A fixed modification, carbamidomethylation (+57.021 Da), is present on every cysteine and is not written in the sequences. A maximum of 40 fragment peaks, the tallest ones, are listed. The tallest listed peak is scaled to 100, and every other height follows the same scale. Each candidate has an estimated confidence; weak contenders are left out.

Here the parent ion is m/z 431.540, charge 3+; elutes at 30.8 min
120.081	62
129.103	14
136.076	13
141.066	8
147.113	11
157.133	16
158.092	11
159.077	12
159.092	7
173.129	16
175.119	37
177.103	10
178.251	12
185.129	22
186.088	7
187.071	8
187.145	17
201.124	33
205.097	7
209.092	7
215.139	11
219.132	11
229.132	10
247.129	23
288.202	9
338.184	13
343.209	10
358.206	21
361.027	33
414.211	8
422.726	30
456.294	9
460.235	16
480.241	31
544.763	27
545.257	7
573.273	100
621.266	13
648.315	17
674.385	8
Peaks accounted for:
ion	m/z
immonium F	120.081
y1-17	158.092
int GE-28	159.077
y1	175.119
a2	177.103
int GE	187.071
b2	205.097
y6^2	358.206
y7-17^2	414.211
y7^2	422.726
y4	460.235
y8^2	480.241
y9^2	544.763
y10^2	573.273
Suggested sequence: FGEDEVRPMGR
Conf.: almost certain, 99%
Competing matches: nothing close
Formula: C54H85N17O18S
Calculated monoisotopic mass: 1291.5979 Da
Explained intensity: 51%
Backbone bonds with an ion: 7 of 10
Neutral mass: 1291.598 Da
Order not shown by the fragments: V6-R7, P8-G10

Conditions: The sample was taken from Moorella thermoacetica ATCC 39073. Proteomics of the Moorella thermoacetica-CdS photosynthetic biohybrid system, aiming to clarify electron transport, CO2 fixation and energy production. Conditions of this sample: strain: ATCC 39073. Peptides were generated by digestion with trypsin. Instrument = Orbitrap Fusion Lumos; fragmentation = HCD.